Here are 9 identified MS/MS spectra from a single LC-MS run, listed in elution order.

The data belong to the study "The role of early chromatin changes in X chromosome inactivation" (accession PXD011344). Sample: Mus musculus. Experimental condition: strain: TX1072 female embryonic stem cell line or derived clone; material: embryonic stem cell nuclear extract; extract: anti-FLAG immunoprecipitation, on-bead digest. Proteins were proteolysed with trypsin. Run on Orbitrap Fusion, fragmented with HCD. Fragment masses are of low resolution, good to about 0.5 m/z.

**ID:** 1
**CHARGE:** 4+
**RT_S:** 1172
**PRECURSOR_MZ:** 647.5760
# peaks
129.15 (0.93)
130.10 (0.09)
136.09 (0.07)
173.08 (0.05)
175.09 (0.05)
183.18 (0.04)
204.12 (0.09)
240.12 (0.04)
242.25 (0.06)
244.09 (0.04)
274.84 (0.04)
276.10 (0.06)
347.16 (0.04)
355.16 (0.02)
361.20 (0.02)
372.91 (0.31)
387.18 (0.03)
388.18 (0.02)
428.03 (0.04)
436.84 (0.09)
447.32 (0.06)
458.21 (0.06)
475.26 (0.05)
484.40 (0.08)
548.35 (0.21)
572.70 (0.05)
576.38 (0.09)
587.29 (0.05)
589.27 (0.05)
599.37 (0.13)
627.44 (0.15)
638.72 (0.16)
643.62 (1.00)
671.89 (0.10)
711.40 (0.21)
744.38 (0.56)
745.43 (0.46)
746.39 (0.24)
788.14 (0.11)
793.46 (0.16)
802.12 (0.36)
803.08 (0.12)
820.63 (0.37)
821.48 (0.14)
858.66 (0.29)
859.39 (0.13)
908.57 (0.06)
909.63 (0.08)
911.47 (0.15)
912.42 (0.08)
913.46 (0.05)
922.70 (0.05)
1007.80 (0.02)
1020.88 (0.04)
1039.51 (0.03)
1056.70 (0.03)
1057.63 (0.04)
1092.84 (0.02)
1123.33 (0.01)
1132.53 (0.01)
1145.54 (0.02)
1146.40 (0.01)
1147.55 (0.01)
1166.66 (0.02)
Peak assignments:
mz,ion
204.12,y2 +GK
447.32,y5 +GGE
576.38,y6 +E
820.63,y23+++
244.09,b2 +KD
458.21,b4 +VD
671.89,b12++
802.12,b14++ +FL
129.15,y1-H2O
1056.70,y20-H2O++
372.91,b7++ or y8++
436.84,b8++ or y9++
744.38,y8 or b7
858.66,y16++ or b15++
Top candidate: KDVDKGTQHSDMFLLKPAEGGEGK [0.99]
Elemental formula: C111H179N31O38S | Backbone bonds with an ion: 8 of 23 | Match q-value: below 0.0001

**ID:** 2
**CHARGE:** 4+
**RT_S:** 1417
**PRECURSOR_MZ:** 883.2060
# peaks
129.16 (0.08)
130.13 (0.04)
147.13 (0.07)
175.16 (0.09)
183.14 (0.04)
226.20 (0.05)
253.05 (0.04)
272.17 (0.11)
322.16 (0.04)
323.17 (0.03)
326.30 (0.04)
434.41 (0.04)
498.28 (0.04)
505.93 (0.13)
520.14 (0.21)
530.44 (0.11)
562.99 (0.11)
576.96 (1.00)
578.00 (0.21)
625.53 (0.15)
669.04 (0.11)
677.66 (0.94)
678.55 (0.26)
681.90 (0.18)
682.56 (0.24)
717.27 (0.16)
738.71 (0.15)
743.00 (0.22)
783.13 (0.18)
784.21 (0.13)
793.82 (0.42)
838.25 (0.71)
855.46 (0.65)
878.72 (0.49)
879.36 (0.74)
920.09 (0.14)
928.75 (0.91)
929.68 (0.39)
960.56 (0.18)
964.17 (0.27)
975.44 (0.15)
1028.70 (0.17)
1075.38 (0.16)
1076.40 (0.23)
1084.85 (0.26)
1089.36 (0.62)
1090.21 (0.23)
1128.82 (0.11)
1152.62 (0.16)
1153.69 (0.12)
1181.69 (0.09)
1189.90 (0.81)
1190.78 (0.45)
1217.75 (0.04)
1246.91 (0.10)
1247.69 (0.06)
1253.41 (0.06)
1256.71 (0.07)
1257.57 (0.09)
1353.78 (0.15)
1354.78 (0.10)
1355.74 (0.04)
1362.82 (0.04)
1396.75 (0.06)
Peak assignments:
mz,ion
147.13,y1 +K
434.41,y4 +SSI
960.56,y9
1256.71,y12 +PKA
1353.78,y13 +P
677.66,y13++
838.25,y16++ +PSH
964.17,y18++ +HD
1084.85,y20++ +LQ
1189.90,y22++ +PL
793.82,y22+++
1246.91,y23++ +N
520.14,b9++
1152.62,b10 +N
576.96,b10++
625.53,b11++ +P
1362.82,b12 +L
681.90,b12++
738.71,b13++ +L
928.75,b16++ +QHD
1089.36,b19++ +PSH
129.16,y1-H2O
530.44,y5-H2O
1128.82,b20-H2O++ or b31+++
878.72,prec-H2O++++
1153.69,b10 isotope
1354.78,y13 isotope
Top candidate: GPLRQTFTHNPLLQHDPSHPPKAPNSNNSSIK [0.90]
Elemental formula: C154H241N49O47 | Backbone bonds with an ion: 12 of 31 | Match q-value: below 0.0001

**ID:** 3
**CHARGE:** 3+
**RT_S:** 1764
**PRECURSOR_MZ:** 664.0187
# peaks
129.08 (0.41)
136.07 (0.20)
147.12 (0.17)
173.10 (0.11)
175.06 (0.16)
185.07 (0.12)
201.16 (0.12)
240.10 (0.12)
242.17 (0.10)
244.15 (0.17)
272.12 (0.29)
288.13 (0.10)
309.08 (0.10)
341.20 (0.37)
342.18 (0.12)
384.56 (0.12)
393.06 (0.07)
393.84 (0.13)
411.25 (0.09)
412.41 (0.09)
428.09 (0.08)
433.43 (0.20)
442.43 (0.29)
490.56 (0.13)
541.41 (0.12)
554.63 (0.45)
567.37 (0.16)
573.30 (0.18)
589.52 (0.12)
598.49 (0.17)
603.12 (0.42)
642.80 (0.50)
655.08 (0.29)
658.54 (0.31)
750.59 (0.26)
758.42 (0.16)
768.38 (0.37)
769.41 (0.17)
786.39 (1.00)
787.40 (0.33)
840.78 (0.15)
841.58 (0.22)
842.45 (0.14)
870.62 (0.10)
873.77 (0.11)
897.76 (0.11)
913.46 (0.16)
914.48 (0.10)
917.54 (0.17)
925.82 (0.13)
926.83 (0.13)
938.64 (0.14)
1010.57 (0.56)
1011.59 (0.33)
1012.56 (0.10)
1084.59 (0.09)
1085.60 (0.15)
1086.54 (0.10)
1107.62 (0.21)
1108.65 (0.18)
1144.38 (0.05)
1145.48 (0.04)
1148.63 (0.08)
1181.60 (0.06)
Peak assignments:
mz,ion
147.12,y1 +K
244.15,y2 +P
341.20,y3 +P
567.37,y5 +PE
842.45,y7 +FK
1010.57,y9 +PA
1107.62,y10 +P
554.63,y10++
603.12,y11++ +P
786.39,b7
393.84,b7++
442.43,b8++ +P
1148.63,b11 +PPA
129.08,y1-H2O
768.38,b7-H2O
758.42,a7
913.46,y8 or b17-H2O++
769.41,b7-H2O isotope
787.40,b7 isotope
1011.59,y9 isotope
1108.65,y10 isotope
Top candidate: DQLRDASPPPAFKPEPPK [0.99]
Elemental formula: C90H140N24O27 | Backbone bonds with an ion: 8 of 17 | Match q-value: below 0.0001

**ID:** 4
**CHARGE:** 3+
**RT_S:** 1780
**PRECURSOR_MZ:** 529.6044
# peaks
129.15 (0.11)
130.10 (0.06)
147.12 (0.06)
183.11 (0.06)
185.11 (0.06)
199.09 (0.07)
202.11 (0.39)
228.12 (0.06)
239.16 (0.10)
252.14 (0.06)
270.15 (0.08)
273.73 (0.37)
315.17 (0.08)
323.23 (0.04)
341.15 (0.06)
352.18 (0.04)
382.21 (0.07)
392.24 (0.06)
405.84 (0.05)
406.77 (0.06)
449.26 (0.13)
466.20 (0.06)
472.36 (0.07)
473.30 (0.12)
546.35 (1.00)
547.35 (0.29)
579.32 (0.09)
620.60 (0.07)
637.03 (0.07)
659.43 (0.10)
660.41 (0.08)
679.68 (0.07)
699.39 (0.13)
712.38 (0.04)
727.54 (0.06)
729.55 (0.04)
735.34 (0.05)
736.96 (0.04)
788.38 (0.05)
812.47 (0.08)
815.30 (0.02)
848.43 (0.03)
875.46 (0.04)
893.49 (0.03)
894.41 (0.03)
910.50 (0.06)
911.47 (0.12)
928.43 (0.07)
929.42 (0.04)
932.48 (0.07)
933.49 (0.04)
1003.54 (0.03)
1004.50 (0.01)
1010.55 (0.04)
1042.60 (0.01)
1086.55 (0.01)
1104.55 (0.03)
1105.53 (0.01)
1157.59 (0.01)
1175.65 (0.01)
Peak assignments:
mz,ion
147.12,y1 +K
392.24,y4 +GST
449.26,y5 +G
546.35,y6 +P
273.73,y6++
659.43,y7 +I
788.38,y8 +E
875.46,y9 +S
932.48,y10 +G
1003.54,y11 +A
1104.55,y12 +T
1175.65,y13 +A
637.03,y14++ +P
202.11,b2 +SN
315.17,b3 +L
712.38,b8
928.43,b10 +SE
129.15,y1-H2O
579.32,y13-H2O++
185.11,b2-NH3
466.20,b5-NH3
910.50,b10-H2O
911.47,b10-NH3
547.35,y6 isotope
929.42,b10 isotope
933.49,y10 isotope
1004.50,y11 isotope
1105.53,y12 isotope
Top candidate: SNLPATAGSEIPGGSTK [0.99]
Elemental formula: C66H111N19O26 | Backbone bonds with an ion: 13 of 16 | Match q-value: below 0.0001

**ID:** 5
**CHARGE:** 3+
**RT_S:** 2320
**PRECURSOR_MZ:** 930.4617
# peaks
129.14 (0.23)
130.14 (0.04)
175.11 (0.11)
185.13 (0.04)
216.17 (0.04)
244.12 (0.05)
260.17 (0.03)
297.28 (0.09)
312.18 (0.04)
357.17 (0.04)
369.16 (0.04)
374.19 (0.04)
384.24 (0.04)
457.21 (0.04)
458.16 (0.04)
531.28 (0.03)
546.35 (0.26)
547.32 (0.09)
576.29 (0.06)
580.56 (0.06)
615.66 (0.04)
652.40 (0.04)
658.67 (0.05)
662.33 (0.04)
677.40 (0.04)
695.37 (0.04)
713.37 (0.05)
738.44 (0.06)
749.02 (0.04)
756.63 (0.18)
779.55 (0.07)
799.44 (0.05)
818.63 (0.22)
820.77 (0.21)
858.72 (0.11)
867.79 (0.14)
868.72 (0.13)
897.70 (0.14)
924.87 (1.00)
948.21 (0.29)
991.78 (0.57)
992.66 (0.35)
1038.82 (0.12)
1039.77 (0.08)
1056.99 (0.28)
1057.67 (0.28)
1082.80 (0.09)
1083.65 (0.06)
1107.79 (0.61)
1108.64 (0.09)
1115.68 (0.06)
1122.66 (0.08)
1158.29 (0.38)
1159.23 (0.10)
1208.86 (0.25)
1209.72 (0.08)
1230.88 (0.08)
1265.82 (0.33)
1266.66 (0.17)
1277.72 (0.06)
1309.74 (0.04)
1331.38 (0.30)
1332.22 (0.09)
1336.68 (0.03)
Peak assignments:
mz,ion
175.11,y1 +R
818.63,y15++
546.35,y15+++
948.21,y18++ +SAT
991.78,y19++ +S
1056.99,y20++ +M
1107.79,y21++ +T
1158.29,y22++ +T
1208.86,y23++ +T
1265.82,y24++ +N
1331.38,y25++ +M
260.17,b2 +KM
374.19,b3 +N
576.29,b5 +TT
677.40,b6 +T
357.17,b3-NH3
457.21,b4-H2O
924.87,prec-H2O+++
Top candidate: KMNTTTMSSATPNSSIRPVFGGSVYR [0.90]
Elemental formula: C118H193N35O39S2 | Backbone bonds with an ion: 10 of 25 | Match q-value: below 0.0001

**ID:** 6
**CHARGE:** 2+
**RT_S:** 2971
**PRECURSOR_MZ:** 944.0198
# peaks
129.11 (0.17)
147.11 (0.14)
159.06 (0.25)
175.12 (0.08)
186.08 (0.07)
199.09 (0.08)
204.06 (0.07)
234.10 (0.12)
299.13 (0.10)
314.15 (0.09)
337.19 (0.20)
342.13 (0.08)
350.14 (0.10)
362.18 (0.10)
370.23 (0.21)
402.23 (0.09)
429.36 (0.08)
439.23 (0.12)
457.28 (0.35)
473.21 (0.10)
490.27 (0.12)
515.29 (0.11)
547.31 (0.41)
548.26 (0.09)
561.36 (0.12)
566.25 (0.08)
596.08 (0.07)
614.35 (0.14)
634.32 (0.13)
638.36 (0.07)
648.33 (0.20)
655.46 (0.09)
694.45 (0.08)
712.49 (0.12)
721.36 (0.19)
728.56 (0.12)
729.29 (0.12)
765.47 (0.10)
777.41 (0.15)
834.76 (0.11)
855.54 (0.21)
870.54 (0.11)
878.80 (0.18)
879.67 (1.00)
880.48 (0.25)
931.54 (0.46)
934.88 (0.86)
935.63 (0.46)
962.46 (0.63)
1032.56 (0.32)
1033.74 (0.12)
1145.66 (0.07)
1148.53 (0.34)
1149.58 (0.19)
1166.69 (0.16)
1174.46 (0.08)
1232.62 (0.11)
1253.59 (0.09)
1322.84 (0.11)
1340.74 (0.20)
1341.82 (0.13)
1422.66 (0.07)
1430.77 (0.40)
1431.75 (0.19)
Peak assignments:
mz,ion
147.11,y1 +K
234.10,y2 +S
337.19,y3 +C
547.31,y5 +PL
634.32,y6 +S
721.36,y7 +S
931.54,y9 +PI
1032.56,y10 +T
1145.66,y11 +I
1232.62,y12 +S
1430.77,y14 +PT
186.08,b2 +KG
299.13,b3 +L
370.23,b4 +A
457.28,b5 +S
655.46,b7 +PT
855.54,b9 +SI
1166.69,b12 +TPI
1253.59,b13 +S
1340.74,b14 +S
129.11,y1-H2O
439.23,b5-H2O
638.36,b7-NH3
1322.84,b14-H2O
429.36,a5
934.88,prec-H2O++
548.26,y5 isotope
1033.74,y10 isotope
1341.82,b14 isotope
1431.75,y14 isotope
Top candidate: KGLASPTSITPISSPLCSK [0.99]
Elemental formula: C82H143N21O27S | Backbone bonds with an ion: 14 of 18 | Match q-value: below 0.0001

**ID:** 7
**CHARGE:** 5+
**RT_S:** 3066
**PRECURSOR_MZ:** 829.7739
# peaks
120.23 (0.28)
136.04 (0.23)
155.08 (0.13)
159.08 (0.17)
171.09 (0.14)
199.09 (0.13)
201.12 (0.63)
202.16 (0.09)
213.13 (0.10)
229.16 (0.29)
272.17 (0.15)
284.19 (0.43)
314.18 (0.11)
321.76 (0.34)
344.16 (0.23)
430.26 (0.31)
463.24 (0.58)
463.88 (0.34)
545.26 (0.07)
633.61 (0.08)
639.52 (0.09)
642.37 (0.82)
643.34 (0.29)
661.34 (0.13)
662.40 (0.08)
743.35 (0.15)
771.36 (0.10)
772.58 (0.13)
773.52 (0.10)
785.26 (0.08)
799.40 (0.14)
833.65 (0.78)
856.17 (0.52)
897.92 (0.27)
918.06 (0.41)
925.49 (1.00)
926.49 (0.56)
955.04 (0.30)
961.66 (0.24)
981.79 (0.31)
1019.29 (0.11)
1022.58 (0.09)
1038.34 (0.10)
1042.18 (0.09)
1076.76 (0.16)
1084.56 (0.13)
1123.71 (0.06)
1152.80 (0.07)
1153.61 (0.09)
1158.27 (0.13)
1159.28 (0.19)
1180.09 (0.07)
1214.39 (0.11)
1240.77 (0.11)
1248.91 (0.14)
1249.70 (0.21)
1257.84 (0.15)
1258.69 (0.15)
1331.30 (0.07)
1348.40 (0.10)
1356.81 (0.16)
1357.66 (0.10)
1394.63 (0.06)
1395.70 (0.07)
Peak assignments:
mz,ion
272.17,y2 +PR
430.26,y4 +SA
545.26,y5 +D
642.37,y6 +P
321.76,y6++
771.36,y7 +E
925.49,y9 +PG
463.24,y9++
1394.63,y26++
981.79,y28+++ +GP
229.16,b2 +DL
344.16,b3 +D
856.17,b16++
201.12,a2
639.52,y19+++ or b6
120.23,imm(F)
136.04,imm(Y)
643.34,y6 isotope
926.49,y9 isotope
Top candidate: DLDPTPADQYSGPSEHRTFDHSASSSLSSFPGEPDSAPR [0.90]
Elemental formula: C176H258N50O67 | Backbone bonds with an ion: 11 of 38 | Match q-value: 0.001

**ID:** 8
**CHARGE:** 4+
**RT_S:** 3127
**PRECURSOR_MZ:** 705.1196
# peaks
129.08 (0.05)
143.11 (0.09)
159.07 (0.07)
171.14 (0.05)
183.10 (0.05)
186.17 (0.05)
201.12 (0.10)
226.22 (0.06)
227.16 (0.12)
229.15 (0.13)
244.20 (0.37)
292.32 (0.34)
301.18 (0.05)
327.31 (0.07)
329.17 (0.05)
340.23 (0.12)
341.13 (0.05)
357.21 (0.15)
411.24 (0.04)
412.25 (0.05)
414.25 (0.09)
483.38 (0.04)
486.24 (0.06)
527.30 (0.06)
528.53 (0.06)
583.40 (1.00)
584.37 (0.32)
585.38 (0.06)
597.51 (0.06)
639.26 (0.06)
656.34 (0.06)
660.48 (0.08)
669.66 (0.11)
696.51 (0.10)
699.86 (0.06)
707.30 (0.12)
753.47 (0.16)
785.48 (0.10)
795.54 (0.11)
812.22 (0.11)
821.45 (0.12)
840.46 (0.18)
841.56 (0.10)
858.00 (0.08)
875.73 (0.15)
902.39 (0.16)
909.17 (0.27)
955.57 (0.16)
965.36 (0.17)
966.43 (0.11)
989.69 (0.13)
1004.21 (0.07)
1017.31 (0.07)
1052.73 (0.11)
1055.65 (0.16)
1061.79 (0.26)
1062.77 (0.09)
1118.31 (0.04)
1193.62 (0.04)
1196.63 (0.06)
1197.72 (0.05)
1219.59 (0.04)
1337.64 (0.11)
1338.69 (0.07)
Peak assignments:
mz,ion
244.20,y2 +PK
486.24,y4 +EL
583.40,y5 +P
292.32,y5++
696.51,y6 +I
753.47,y7 +G
955.57,y9 +DS
1017.31,y20++
902.39,y26+++
229.15,b2 +ID
414.25,b4 +QG
527.30,b5 +L
656.34,b6 +E
785.48,b7 +E
875.73,b17++
989.69,b19++ +LD
1061.79,b21++ +SG
1118.31,b22++ +I
129.08,y1-H2O
226.22,y2-H2O
227.16,y2-NH3
1193.62,y23-H2O++
639.26,b6-NH3
1052.73,b21-H2O++
201.12,a2
329.17,a3
340.23,b3-NH3 or y3-NH3
357.21,b3 or y3
821.45,y24+++ or b24+++
584.37,y5 isotope
Top candidate: IDQGLEEPGKEPKEAGALDSGIPELPK [0.99]
Elemental formula: C123H201N31O44 | Backbone bonds with an ion: 14 of 26 | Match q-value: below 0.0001

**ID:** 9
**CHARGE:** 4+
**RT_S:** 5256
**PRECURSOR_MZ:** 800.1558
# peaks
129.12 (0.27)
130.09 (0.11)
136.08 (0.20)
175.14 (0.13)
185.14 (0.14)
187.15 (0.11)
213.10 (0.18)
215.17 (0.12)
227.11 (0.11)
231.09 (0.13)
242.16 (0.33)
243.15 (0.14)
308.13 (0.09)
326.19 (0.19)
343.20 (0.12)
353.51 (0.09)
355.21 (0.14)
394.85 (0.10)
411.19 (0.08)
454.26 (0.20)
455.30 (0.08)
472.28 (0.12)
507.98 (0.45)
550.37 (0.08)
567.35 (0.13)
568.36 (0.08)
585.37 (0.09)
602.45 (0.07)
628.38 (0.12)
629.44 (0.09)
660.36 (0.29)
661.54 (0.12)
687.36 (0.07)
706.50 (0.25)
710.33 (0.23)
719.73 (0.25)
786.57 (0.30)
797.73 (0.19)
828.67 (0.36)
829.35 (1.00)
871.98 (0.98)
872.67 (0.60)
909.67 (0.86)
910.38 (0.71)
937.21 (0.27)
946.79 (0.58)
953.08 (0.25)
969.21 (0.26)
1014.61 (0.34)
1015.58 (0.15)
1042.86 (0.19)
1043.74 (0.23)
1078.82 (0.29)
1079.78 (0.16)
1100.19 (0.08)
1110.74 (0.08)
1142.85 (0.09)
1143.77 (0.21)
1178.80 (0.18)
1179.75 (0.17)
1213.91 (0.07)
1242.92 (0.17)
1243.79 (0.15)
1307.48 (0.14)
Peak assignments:
mz,ion
175.14,y1 +R
660.36,y6
394.85,y7++ +K
507.98,y9++ +PE
1078.82,y19++
719.73,y19+++
1178.80,y21++ +AE
1213.91,y22++ +A
1242.92,y23++ +G
828.67,y23+++
1307.48,y24++ +E
871.98,y24+++
909.67,y25+++ +L
231.09,b2 +ET
472.28,b4 +LQ
585.37,b5 +L
213.10,b2-H2O
326.19,b3-H2O
454.26,b4-H2O
567.35,b5-H2O
1014.61,y9 or y17++
661.54,y6 isotope
Top candidate: ETLQLEGAAEAGFVRFFEGMPEKPSTTVR [0.90]
Elemental formula: C142H221N37O45S | Backbone bonds with an ion: 11 of 28 | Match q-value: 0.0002